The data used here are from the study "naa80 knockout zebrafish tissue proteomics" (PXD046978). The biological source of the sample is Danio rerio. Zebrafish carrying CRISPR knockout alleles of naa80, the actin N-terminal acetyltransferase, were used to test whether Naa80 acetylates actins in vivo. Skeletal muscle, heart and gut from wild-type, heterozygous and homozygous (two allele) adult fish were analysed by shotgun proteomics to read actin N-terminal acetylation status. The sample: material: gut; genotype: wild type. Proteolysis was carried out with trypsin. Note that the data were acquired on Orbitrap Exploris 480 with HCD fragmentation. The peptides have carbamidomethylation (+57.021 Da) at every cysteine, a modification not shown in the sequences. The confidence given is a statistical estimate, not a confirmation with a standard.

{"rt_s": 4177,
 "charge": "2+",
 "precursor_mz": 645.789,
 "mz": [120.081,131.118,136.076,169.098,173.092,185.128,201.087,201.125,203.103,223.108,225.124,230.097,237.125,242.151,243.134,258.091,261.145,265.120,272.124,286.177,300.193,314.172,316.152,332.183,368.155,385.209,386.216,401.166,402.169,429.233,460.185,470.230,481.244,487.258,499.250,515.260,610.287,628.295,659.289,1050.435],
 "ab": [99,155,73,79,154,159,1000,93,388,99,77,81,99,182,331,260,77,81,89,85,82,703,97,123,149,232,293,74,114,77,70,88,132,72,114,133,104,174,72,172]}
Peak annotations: 201.125 = a2, 203.103 = y2, 460.185 = y4
Best candidate: VENM(ox)ELVPCPS, about even, 45% / another sequence or form, about even, 55%
Precursor neutral mass: 1289.563 Da